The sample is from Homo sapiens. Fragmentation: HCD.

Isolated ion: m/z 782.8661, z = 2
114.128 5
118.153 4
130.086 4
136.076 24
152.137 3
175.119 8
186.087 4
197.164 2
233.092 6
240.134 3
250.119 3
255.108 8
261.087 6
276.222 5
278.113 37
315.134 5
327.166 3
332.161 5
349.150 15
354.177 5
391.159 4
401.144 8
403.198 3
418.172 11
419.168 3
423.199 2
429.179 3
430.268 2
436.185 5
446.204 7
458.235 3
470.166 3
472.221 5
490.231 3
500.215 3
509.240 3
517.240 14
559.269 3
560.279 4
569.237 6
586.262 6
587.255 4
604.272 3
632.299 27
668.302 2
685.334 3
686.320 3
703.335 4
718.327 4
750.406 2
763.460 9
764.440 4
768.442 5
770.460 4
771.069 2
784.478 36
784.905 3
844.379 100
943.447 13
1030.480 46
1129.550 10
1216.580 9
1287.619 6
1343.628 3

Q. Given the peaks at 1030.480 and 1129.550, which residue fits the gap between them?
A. Here the gap is 99.070, a match for valine (V) with its residue mass of 99.068.

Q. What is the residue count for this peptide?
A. Its length is 15 residues.

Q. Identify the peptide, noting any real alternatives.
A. YNASVSVPDSSGPER (99%)

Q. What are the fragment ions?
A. y1 (175.119); y4 (458.235); y6 (632.299); y8 (844.379); y9 (943.447); y10 (1030.480); y11 (1129.550); y12 (1216.580); y13 (1287.619); b2 (278.113); b3 (349.150); b4 (436.185); b2-NH3 (261.087); b4-H2O (418.172); b5-H2O (517.240); b6-H2O (604.272); b7-H2O (703.335); a2 (250.119); internal NA (186.087); imm. Y (136.076)

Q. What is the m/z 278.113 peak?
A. m/z 278.113 is due to b2, that is, the first 2 residues (YN), charge 1+.

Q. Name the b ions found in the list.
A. b2, b3 and b4.